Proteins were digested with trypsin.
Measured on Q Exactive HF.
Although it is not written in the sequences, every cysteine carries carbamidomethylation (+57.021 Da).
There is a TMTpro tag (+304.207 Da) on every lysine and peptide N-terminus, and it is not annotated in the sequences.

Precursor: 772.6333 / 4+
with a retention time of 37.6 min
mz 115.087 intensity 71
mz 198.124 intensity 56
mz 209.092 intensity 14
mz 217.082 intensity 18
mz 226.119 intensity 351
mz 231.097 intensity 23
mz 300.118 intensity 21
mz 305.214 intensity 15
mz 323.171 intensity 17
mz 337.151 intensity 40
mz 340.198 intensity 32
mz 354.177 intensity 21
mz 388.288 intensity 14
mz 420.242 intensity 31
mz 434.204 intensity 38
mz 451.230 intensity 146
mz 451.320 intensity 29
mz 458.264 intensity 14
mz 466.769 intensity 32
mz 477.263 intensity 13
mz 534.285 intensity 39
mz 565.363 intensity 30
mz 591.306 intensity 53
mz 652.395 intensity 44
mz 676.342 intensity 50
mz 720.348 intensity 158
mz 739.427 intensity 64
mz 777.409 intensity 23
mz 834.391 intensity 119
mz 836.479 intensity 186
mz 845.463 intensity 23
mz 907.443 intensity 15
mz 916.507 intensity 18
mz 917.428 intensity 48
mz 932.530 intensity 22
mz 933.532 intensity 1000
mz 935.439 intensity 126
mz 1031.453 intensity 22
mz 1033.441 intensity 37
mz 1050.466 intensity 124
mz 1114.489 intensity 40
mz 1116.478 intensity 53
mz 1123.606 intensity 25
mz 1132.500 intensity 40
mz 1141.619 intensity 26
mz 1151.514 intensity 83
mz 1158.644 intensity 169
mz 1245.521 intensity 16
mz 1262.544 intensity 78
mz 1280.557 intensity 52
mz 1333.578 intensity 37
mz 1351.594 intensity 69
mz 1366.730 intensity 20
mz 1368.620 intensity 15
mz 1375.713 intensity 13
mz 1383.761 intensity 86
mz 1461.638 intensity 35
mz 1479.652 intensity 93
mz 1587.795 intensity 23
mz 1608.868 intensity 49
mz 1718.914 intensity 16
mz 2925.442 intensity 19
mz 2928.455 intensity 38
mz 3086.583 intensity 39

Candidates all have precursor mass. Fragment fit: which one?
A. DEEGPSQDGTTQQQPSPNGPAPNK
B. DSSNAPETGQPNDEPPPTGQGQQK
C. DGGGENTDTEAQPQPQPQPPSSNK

C.

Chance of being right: 99%
Annotated peaks:
  198.124 internal QP-CO
  217.082 internal TD
  226.119 internal QP
  231.097 internal TE
  305.214 intact tag
  323.171 internal PQP
  354.177 internal QPQ
  420.242 b1
  451.230 internal QPQP
  451.320 y1
  458.264 y6-H2O^2+
  477.263 b2
  534.285 b3
  565.363 y2
  591.306 b4
  652.395 y3
  676.342 internal PQPQPQ
  720.348 b5
  739.427 y4
  834.391 b6
  836.479 y5
  907.443 a7
  916.507 y6-NH3
  917.428 b7-H2O
  933.532 y6
  935.439 b7
  1033.441 b8-NH3
  1050.466 b8
  1141.619 y8-NH3
  1151.514 b9
  1158.644 y8
  1262.544 b10-H2O
  1280.557 b10
  1333.578 b11-H2O
  1351.594 b11
  1366.730 y10-NH3
  1383.761 y10
  1461.638 b12-H2O
  1479.652 b12
  1608.868 y12
  1718.914 y13-H2O